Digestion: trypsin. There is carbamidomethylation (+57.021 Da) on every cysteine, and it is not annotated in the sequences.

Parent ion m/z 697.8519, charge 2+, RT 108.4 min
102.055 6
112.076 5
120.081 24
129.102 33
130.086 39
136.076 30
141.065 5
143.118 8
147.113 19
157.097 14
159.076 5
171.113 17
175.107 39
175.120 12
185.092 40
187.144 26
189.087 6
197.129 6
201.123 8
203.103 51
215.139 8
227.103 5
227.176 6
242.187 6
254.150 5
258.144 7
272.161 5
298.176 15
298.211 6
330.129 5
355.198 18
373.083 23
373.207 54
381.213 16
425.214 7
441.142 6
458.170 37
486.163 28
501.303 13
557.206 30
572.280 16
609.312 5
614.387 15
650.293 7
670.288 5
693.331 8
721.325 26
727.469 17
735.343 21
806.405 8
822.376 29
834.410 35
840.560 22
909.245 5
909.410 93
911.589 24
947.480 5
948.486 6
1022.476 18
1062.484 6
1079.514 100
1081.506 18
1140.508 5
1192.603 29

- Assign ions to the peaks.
  120.081 (immonium F), 136.076 (immonium Y), 143.118 (internal IG-CO), 171.113 (internal IG), 175.107 (a2), 175.120 (y1), 185.092 (b2-H2O), 187.144 (internal TI-CO), 197.129 (internal TI-H2O), 201.123 (internal IS), 203.103 (b2), 215.139 (internal TI), 254.150 (internal TIG-H2O), 258.144 (internal GIS), 272.161 (internal TIG), 298.176 (b3-H2O), 355.198 (b4-H2O), 373.207 (b4), 425.214 (y3), 572.280 (y4), 735.343 (y5), 822.376 (y6), 909.410 (y7), 1062.484 (y9-NH3), 1079.514 (y9), 1192.603 (y10)

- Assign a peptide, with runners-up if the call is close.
  TTIGISSYFYSR
Confidence: 99%
Likely also present: RNDTYALISEDAEEVYAK [z=3] - 147.113 (y1), 381.213 (y3), 721.325 (b6), 834.410 (b7), 1140.508 (y10)